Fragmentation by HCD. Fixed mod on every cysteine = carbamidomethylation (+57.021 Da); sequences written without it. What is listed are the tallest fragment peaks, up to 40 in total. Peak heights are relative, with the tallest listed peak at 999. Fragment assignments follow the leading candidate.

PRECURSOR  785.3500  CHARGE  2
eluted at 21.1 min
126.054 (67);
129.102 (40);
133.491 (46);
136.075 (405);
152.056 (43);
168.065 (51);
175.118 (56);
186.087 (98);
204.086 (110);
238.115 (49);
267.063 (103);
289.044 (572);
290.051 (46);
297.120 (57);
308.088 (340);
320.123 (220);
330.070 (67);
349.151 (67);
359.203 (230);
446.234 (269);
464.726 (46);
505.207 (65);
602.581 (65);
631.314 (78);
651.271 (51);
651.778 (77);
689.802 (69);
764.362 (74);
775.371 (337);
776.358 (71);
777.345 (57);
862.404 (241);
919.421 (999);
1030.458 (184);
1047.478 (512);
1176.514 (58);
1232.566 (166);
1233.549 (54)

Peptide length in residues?
16 amino acid residues.

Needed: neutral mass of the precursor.
1568.685 Da. Working: subtract the proton mass 1.00728 from the m/z, then multiply by 2.

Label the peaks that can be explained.
y1 +R at 175.118, y3 +PS at 359.203, y4 +S at 446.234, y6 +GQ at 631.314, y8 +GS at 775.371, y9 +S at 862.404, y10 +G at 919.421, y11 +Q at 1047.478, y13 +GQ at 1232.566, b6 at 651.271, y11-17 at 1030.458, y14-17^2+ at 689.802, b3-18 at 320.123, b5-18 at 505.207, internal GQ at 186.087, internal YGQ at 349.151, imm Y at 136.075

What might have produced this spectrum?
SSYGQQGSGSGQSPSR
How sure: 99%

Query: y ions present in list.
y1, y3, y4, y6, y8, y9, y10, y11 and y13.

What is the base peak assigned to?
Peak m/z 919.421 -> y10: the last 10 residues (GSGSGQSPSR), charge 1+.

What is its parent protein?
Hornerin (HRNR, Q86YZ3), residues 1817 to 1832.